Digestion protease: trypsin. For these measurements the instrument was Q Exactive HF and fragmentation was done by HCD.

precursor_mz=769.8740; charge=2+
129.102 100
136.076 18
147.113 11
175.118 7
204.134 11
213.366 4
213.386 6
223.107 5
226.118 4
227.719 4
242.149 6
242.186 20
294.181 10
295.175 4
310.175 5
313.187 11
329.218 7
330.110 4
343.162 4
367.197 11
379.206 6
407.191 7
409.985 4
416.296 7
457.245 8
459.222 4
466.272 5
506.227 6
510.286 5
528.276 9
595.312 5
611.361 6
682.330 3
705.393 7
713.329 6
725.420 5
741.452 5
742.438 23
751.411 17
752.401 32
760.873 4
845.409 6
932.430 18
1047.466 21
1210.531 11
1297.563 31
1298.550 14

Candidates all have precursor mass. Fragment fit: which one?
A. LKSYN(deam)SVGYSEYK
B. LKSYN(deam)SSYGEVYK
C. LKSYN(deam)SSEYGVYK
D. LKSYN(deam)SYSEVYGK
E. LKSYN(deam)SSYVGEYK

D
The counts of b and y ions that match are 10 for A, 11 for B, 11 for C, 14 for D and 11 for E.

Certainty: 0.99
Assigned peaks: 147.113: y1 | 204.134: y2 | 367.197: y3 | 466.272: y4 | 595.312: y5 | 682.330: y6 | 845.409: y7 | 932.430: y8 | 1047.466: y9 | 1210.531: y10 | 1297.563: y11 | 713.329: y12²⁺ | 242.186: b2 | 329.218: b3 | 129.102: y1-H2O | 760.873: parent-H2O²⁺ | 136.076: imm Y